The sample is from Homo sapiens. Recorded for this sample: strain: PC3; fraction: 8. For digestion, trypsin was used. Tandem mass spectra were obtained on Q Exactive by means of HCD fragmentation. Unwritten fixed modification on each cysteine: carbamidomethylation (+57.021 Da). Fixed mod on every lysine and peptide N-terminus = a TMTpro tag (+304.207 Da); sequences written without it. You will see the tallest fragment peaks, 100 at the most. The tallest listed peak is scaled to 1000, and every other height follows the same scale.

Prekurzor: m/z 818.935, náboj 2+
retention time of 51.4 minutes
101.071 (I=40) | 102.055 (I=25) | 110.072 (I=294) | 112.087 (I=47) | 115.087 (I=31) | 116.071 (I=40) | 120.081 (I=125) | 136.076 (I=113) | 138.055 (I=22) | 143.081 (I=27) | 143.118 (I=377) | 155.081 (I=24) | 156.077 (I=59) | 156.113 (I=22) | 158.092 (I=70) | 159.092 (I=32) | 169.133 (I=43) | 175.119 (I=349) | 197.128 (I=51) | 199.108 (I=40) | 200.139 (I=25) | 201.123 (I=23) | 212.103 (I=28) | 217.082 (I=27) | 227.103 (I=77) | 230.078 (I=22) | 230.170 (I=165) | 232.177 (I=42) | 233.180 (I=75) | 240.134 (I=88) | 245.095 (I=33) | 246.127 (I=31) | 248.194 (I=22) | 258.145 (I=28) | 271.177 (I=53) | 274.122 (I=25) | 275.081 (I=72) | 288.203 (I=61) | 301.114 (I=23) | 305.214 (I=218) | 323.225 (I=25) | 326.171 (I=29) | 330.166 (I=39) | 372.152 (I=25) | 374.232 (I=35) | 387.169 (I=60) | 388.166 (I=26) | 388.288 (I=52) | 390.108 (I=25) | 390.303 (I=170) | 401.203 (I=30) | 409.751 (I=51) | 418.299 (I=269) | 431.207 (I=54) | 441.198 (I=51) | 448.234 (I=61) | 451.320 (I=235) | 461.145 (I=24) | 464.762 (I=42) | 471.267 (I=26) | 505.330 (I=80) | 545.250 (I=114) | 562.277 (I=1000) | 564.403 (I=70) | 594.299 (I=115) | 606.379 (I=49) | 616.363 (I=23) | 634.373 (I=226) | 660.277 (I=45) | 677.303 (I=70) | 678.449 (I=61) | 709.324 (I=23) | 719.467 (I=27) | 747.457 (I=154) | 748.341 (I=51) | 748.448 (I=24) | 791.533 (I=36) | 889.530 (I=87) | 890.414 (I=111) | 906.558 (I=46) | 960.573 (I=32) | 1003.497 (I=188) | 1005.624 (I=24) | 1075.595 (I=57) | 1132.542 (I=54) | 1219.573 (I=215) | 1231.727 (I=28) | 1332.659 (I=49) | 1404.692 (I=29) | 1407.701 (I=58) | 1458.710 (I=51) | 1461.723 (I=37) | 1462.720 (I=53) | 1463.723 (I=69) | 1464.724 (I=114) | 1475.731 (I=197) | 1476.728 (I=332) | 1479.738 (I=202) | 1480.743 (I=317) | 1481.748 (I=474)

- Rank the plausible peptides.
  LSELAAADNCLR (high)

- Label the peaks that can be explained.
  y_1 (175.119), y_2 (288.203), y_3 (448.234), y_4 (562.277), y_5 (677.303), y_6 (748.341), y_8 (890.414), y_9 (1003.497), y_10 (1132.542), y_11 (1219.573), b_1 (418.299), b_2 (505.330), b_3 (634.373), b_4 (747.457), b_6 (889.530), b_7 (960.573), b_8 (1075.595), y_1-17 (158.092), y_2-17 (271.177), y_3-17 (431.207), y_4-17 (545.250), y_5-17 (660.277), b_3-18 (616.363), a_1 (390.303), a_3 (606.379), a_4 (719.467), internal-ADN (301.114), internal-SEL (330.166), internal-AADN (372.152), internal-NCL (388.166), internal-DNC (390.108), internal-SELA (401.203), internal-ADNC (461.145), E immonium (102.055), R-17 immonium (112.087), whole tag (305.214)

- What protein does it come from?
  Leucine-rich repeat-containing protein 47 (LRRC47, Q8N1G4), residues 181 to 192.

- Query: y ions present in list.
  y1, y2, y3, y4, y5, y6, y8, y9, y10 and y11.